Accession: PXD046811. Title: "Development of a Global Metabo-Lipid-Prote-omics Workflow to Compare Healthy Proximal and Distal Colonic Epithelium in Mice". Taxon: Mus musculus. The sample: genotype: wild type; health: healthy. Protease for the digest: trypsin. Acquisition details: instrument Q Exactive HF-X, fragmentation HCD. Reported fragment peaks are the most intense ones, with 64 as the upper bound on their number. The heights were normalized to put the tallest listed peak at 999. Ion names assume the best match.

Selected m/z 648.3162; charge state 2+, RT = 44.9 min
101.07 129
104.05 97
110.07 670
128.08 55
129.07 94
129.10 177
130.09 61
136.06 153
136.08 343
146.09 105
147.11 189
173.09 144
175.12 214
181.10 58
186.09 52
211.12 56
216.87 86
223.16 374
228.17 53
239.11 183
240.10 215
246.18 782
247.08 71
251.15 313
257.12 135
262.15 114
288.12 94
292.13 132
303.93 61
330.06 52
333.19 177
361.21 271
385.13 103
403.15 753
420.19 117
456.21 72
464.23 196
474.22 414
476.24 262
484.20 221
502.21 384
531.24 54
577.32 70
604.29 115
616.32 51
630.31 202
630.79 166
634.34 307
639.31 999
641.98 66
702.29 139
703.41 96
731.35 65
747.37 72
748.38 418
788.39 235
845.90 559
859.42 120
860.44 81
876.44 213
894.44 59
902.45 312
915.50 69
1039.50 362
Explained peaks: 175.12 is y1 +R, 262.15 is y2 +S, 333.19 is y3 +A, 464.23 is y4 +M, 577.32 is y5 +L, 634.34 is y6 +G, 748.38 is y7 +N, 876.44 is y8 +Q, 1039.50 is y9 +Y, 257.12 is b2 +QQ, 420.19 is b3 +Y, 616.32 is y6-18, 731.35 is y7-17, 859.42 is y8-17, 239.11 is b2-18, 240.10 is b2-17, 101.07 is a1, 639.31 is parent-18^2, 104.05 is Imm-M, 136.08 is Imm-Y
Peptide: QQYQNGLMASR (prob. 0.90)
Modifications: none | Chemical formula: C53H86N18O18S | Precursor error: +7.0 ppm | Intensity explained: 35% | Source protein: Metal transporter CNNM4 (Cnnm4, Q69ZF7) | Organism: Mus musculus